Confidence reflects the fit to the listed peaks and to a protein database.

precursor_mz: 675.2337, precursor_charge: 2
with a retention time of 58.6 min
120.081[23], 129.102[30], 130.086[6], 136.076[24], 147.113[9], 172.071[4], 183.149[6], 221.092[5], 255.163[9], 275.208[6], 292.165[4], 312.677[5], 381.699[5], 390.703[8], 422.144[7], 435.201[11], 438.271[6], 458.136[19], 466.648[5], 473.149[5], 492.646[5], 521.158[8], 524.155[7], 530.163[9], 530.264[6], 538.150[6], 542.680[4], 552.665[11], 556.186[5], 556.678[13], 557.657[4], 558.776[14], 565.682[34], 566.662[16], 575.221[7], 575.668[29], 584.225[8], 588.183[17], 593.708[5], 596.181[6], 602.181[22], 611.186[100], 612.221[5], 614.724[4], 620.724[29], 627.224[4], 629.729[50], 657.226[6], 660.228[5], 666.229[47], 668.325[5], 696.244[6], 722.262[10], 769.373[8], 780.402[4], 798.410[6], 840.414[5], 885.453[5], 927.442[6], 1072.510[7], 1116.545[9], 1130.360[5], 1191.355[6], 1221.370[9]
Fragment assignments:
m/z 120.081: F immonium
m/z 129.102: y1-H2O
m/z 130.086: y1-NH3
m/z 136.076: Y immonium
m/z 147.113: y1
m/z 221.092: b2
m/z 435.201: y4
m/z 556.186: y9-H2O(2+)
m/z 556.678: y9-NH3(2+)
m/z 588.183: y5
m/z 593.708: y10(2+)
m/z 666.229: precursor-H2O(2+)
Possible identities:
1. YGSFFC(cam)DC(cam)GAK with a calcium ion in place of two protons (+37.947 Da) (unlocalised) - 75%
Neutral mass: 1348.453 Da

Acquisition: Protein cleavage by trypsin. Spectra from Orbitrap Exploris 480, fragmentation method HCD.